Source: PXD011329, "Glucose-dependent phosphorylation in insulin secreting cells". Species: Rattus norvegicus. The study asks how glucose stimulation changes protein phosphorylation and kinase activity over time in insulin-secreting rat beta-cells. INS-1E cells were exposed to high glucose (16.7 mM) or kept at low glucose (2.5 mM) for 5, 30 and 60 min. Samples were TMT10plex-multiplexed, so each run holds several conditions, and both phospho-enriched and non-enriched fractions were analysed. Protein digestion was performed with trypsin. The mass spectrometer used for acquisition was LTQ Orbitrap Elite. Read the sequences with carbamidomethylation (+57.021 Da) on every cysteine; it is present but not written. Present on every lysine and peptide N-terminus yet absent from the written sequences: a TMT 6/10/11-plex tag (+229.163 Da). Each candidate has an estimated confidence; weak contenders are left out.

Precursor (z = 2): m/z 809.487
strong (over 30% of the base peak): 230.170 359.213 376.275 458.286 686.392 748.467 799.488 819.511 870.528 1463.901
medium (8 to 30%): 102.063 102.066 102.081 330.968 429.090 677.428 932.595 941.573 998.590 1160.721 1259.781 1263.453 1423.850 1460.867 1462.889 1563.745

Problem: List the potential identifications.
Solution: EVLDIAAGMIK
Match confidence: almost certain
Runners-up: none in contention

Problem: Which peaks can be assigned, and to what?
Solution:
359.213 → b1
376.275 → y1
458.286 → b2
677.428 → y4
686.392 → b4
748.467 → y5
799.488 → b5
819.511 → y6
870.528 → b6
932.595 → y7
941.573 → b7
998.590 → b8
1160.721 → y9
1259.781 → y10

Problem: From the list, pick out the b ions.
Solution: b1, b2, b4, b5, b6, b7 and b8.